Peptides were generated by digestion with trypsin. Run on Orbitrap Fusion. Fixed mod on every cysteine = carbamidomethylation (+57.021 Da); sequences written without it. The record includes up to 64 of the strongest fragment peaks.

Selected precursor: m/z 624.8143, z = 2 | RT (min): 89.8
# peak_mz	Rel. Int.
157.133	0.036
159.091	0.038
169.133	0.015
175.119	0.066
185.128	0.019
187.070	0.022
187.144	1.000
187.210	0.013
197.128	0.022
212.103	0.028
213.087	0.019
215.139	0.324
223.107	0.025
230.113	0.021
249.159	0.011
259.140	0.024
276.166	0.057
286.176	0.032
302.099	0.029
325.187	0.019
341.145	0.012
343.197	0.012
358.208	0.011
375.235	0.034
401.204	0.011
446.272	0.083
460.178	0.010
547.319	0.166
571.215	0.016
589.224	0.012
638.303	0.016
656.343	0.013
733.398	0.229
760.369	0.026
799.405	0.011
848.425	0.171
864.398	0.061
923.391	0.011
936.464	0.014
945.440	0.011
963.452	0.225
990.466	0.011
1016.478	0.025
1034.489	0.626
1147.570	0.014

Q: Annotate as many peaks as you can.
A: 157.133 -> internal-LA-28; 159.091 -> imm(W); 175.119 -> y1; 185.128 -> internal-LA; 187.070 -> internal-AD; 187.144 -> a2; 197.128 -> b2-18; 215.139 -> b2; 259.140 -> y2-17; 276.166 -> y2; 286.176 -> b3; 302.099 -> internal-ADD; 358.208 -> y3-17; 375.235 -> y3; 401.204 -> b4; 446.272 -> y4; 547.319 -> y5; 733.398 -> y6; 848.425 -> y7; 945.440 -> y8-18; 963.452 -> y8; 1016.478 -> y9-18; 1034.489 -> y9; 1147.570 -> y10

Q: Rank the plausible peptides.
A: {"TLADDWTAVTR": "confident, 99%"}

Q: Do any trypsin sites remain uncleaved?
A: It has none.

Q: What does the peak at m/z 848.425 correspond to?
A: m/z 848.425: y7, the last 7 residues (DWTAVTR), charge 1+.

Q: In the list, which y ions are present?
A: y1, y2, y3, y4, y5, y6, y7, y8, y9 and y10.

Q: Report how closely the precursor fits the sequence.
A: m/z calculated: 624.8146. Resulting error: -0.5 ppm.